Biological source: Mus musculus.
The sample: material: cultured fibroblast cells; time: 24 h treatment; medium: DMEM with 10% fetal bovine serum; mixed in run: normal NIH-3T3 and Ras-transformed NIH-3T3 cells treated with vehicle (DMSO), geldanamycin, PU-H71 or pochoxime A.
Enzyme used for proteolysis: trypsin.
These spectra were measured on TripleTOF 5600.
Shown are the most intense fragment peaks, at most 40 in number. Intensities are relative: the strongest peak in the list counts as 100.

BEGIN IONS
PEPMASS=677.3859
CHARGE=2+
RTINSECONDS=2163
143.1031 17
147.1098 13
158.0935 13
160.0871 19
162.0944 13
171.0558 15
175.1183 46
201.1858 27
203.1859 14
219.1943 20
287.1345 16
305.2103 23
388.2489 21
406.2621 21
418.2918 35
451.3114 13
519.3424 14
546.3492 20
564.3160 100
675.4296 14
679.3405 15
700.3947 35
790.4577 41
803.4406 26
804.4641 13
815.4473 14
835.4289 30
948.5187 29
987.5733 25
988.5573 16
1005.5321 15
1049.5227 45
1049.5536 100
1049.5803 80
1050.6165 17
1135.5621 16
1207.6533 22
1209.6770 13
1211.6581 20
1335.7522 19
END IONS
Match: (itraq8)-TIGVDFLER
Assignment confidence: near certain, 99%
PTMs: an iTRAQ 8-plex tag on the N-terminus; Molecular formula: C54[13C]7H100N15[15N]O18; Share of listed intensity explained: 35%; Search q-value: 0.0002; Neutral mass: 1352.757 Da
Fragment matches:
| m/z | ion |
|---|---|
| 175.1183 | y1 |
| 564.3160 | y4 |
| 679.3405 | y5 |
| 835.4289 | y7 |
| 948.5187 | y8 |
| 406.2621 | b1 |
| 519.3424 | b2 |
| 675.4296 | b4 |
| 790.4577 | b5 |
| 1050.6165 | b7 |
| 158.0935 | y1-NH3 |
| 287.1345 | y2-NH3 |
| 305.2103 | intact tag |